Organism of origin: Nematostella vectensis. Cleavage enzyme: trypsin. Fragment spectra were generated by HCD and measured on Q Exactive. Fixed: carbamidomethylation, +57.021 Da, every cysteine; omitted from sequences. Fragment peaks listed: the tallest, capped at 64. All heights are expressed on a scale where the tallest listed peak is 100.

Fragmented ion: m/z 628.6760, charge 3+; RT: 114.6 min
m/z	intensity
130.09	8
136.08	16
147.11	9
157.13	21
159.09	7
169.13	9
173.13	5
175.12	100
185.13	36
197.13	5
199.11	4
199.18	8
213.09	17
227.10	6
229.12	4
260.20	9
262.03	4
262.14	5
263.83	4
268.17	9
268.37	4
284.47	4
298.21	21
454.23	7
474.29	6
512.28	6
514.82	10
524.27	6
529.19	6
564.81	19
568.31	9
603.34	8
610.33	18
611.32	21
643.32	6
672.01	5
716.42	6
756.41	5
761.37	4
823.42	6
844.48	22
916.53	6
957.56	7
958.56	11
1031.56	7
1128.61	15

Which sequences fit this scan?
1) WKEAQIPDSILEIVDK (prob. 0.99)

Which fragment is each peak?
y10++: 564.81
y10+: 1128.61
y1+: 147.11
y1-NH3+: 130.09
y5+: 603.34
y9+: 1031.56
int QIPD: 454.23
W immonium: 159.09
b5+: 643.32
y6+: 716.42
y8+: 916.53
y4+: 474.29
y2+: 262.14

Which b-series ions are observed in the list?
b5.

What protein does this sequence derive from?
Probable ATP-dependent RNA helicase DDX23 (NEMVEDRAFT_v1g228991, A7RYA5), residues 352 to 367.

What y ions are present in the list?
y1, y2, y4, y5, y6, y8, y9 and y10.

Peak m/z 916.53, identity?
m/z 916.53 is y8+: the last 8 residues (SILEIVDK), charge 1+.